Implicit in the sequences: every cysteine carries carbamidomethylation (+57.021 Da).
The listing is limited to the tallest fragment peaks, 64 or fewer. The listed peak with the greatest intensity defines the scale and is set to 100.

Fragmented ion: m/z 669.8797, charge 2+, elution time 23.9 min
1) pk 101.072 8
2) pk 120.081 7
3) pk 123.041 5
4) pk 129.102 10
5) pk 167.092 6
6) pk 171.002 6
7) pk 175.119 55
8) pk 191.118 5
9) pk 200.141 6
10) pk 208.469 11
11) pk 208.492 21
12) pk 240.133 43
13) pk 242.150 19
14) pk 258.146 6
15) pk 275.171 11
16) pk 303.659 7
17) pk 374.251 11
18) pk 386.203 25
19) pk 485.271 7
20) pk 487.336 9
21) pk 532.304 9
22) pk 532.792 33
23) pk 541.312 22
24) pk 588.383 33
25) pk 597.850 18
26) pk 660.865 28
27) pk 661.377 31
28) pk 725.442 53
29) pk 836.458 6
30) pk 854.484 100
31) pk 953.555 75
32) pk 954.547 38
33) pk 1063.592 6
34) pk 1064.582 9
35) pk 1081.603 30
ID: GSLQVEHTIAKR
Est. probability: 99%
Chemical formula: C57H99N19O18
Monoisotopic mass: 1337.7415 Da
Precursor mass error: +2.5 ppm
Bonds covered: 9 of 11
Precursor neutral mass: 1337.745 Da
Peak assignments: y1 (175.119) | y3 (374.251) | y4 (487.336) | y5 (588.383) | y6 (725.442) | y7 (854.484) | y8 (953.555) | y9 (1081.603) | y9++ (541.312) | y10++ (597.850) | b3 (258.146) | b4 (386.203) | b5 (485.271) | y9-H2O (1063.592) | y9-NH3 (1064.582) | y9-H2O++ (532.304) | y9-NH3++ (532.792) | b3-H2O (240.133) | internal AK (200.141) | internal LQ (242.150) | immonium Q (101.072)

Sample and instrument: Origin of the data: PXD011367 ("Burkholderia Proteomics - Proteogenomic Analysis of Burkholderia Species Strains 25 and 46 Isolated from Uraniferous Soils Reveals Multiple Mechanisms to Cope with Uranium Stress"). The sample was obtained from Burkholderia sp. H5.7(2011). Conditions of this sample: strain: SRS-46; genome: SAMN08567954; material: cells; treatment: uranyl nitrate; dose: 1000 µM uranium; time: 1 day; medium: 4 M medium with 0.04% yeast extract. Proteins were proteolysed with trypsin. Measurements were performed with Q Exactive as the instrument.